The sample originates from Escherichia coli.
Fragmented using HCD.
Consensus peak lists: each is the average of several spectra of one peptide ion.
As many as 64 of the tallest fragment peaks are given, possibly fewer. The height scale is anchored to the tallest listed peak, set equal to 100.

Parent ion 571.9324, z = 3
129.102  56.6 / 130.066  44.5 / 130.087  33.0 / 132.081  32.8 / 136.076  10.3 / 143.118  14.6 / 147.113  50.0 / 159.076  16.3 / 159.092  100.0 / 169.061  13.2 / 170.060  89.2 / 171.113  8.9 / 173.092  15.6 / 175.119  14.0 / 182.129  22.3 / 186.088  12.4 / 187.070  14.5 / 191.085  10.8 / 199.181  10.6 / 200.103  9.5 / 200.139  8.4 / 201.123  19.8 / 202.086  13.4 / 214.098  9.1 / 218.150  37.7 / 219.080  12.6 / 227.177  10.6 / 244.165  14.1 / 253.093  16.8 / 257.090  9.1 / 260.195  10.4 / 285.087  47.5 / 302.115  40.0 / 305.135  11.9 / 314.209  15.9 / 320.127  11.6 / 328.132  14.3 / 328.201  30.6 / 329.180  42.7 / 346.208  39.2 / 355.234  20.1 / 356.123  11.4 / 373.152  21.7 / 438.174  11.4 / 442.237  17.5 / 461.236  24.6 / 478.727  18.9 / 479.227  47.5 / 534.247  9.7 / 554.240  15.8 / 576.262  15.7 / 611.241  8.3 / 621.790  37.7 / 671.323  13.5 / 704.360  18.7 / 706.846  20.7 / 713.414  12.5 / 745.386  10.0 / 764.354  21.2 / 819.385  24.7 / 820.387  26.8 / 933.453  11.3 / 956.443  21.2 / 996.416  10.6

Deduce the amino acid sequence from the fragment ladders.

Taking the precursor at m/z 571.9324 with its charge of 3+, we get a neutral mass of 1712.775 Da.

y ions in order from the C-terminus, measured from water plus a proton (19.018):
y1 147.113: +128.095 = K
y2 218.150: +71.037 = A
y3 346.208: +128.058 = Q
y4 461.236: +115.028 = D
y5 576.262: +115.026 = D
y6 704.360: +128.098 = K
y7 819.385: +115.025 = D
y8 956.443: +137.058 = H
Last y ion to MH+: 757.34 = a gap that this step does not resolve

Starting from a proton (1.007), the b series reads from the N-terminus:
b2 302.115: +301.108 = tentatively D + W, order unknown
b3 373.152: +71.037 = A

Across the two ladders, b 373.152 to the complement of y 956.443: 385.19 = a gap that this step does not resolve

Result: {301.108}A{385.19}HDKDDQAK, incomplete where a mass is shown.

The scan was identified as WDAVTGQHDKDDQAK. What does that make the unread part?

301.108: WD, 301.106 by calculation
385.19: VTGQ, 385.196 by calculation
Peptide mass: 1712.775 Da (calculated).

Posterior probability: 0.99
Peak labels: y(1)-H2O at 129.10, y(1)-NH3 at 130.09, AV-CO internal at 143.12, y(1) at 147.11, TG internal at 159.08, Imm-W at 159.09, AV internal at 171.11, GQ internal at 186.09, DA internal at 187.07, QA internal at 200.10, y(2)-H2O at 200.14, y(2)-NH3 at 201.12, y(2) at 218.15, HD internal at 253.09, b(2) at 302.12, y(3)-H2O at 328.20, y(3)-NH3 at 329.18, y(3) at 346.21, b(3) at 373.15, GQHD internal at 438.17, y(4) at 461.24, y(8)++ at 478.73, y(9)-NH3++ at 534.25, y(5) at 576.26, y(11)++ at 621.79, y(12)++ at 671.32, y(6) at 704.36, y(13)++ at 706.85, y(14)++ at 764.35, y(7) at 819.39, y(8) at 956.44